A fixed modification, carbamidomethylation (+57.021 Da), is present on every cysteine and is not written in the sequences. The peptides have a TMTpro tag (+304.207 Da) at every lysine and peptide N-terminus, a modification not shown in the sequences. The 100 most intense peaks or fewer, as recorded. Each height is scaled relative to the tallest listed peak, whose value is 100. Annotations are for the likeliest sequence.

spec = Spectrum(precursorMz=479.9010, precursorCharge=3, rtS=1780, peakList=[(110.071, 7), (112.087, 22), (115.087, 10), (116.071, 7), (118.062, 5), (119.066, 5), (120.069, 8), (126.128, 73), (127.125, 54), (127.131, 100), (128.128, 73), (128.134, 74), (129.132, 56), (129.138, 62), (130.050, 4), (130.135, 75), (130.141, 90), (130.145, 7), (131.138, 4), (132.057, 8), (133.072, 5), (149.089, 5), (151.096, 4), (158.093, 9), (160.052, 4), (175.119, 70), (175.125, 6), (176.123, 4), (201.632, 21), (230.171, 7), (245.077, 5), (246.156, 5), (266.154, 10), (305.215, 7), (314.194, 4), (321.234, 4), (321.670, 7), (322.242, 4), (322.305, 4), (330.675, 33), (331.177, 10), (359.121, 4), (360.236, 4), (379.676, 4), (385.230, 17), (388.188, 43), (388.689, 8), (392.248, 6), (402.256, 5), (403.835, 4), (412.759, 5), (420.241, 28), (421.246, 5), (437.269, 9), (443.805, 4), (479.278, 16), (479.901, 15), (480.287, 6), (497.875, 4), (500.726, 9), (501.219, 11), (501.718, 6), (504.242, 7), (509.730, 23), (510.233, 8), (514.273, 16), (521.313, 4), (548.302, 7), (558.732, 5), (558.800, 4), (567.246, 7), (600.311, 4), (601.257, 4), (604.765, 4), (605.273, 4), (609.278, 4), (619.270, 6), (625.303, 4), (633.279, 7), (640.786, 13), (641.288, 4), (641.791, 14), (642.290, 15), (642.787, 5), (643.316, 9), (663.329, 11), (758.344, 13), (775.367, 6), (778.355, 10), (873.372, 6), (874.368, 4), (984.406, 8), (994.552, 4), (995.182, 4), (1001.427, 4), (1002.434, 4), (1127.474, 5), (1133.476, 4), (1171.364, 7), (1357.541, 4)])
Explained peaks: y(1) +R at 175.119 | y(3) +AR at 402.256 | y(3)(2+) at 201.632 | y(4)(2+) +E at 266.154 | y(5)(2+) +E at 330.675 | y(6) +D at 775.367 | y(6)(2+) at 388.188 | y(8)(2+) +QD at 509.730 | b(1) +D at 420.241 | b(2) +Q at 548.302 | b(3) +D at 663.329 | b(4) +D at 778.355 | y(1)-NH3 at 158.093 | y(2)-NH3 at 314.194 | y(3)-NH3 at 385.230 | y(4)-NH3 at 514.273 | y(5)-NH3 at 643.316 | y(5)-H2O(2+) at 321.670 | y(6)-NH3 at 758.344 | y(6)-NH3(2+) at 379.676 | y(7)-NH3 at 873.372 | y(8)-NH3 at 1001.427 | y(8)-H2O(2+) at 500.726 | y(8)-NH3(2+) at 501.219 | a(1) at 392.248 | prec(3+) at 479.901 | int. DE at 245.077 | int. QDD at 359.121 | imm R-NH3 at 112.087 | cleaved tag at 305.215 | reporter at 126.128 | reporter at 127.125 | reporter at 127.131 | reporter at 128.128 | reporter at 128.134 | reporter at 129.132 | reporter at 129.138 | reporter at 130.135 | reporter at 130.141 | reporter at 130.145 | reporter at 131.138 | y(1) isotope at 176.123 | y(5)(2+) isotope at 331.177 | y(6)(2+) isotope at 388.689 | b(1) isotope at 421.246 | y(8)-NH3(2+) isotope at 501.718 | y(8)(2+) isotope at 510.233 | y(7)-NH3 isotope at 874.368 | y(8)-NH3 isotope at 1002.434
Best candidate: DQDDEEARR
Probability: 99%
Modified residues: only the fixed ones; Formula: C50[13C]7H93N17[15N]2O24; Monoisotopic mass: 1436.6816 Da; Mass error: -0.3 ppm; Explained intensity: 79%; Bond coverage: 7 of 8; Protein: Sodium/calcium exchanger 1 (SLC8A1, P32418); Position in protein: 316-324; Taxon: Homo sapiens; Neutral mass: 1436.681 Da; Residues the ladder does not order: A7-R8

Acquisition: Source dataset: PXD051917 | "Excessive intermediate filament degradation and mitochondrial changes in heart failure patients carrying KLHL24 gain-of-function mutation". Sample species: Homo sapiens. Protein digestion was performed with trypsin. Instrument and fragmentation method: Orbitrap Exploris 480, HCD.